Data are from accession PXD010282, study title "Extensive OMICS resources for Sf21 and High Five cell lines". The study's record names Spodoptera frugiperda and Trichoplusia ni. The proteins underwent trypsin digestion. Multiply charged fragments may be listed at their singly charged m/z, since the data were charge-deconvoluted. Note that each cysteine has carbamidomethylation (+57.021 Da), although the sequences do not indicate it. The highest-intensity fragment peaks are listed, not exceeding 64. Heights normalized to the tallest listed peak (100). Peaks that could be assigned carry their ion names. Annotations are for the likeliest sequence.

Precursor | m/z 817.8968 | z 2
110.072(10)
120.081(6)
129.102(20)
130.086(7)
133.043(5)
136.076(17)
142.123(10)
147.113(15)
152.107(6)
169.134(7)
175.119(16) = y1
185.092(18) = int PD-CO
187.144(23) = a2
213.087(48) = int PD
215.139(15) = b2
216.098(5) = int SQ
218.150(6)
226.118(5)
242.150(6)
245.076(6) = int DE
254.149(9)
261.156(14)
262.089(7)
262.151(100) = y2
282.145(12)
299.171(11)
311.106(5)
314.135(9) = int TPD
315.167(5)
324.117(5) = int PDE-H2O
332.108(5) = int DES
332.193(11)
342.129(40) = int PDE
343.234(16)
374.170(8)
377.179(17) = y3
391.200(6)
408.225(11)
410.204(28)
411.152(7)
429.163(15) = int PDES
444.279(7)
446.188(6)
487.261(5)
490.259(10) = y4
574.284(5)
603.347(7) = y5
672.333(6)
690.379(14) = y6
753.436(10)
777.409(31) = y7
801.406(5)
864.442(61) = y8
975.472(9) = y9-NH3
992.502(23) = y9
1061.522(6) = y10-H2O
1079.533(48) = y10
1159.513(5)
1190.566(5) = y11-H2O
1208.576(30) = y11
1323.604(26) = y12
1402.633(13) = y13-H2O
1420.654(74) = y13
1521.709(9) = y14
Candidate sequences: {"LTPDESQSSSLLDSR": "near certain, 99%"}
PTMs: none | Precursor mass error: -0.3 ppm | Organism: Spodoptera frugiperda | Residues the ladder does not order: none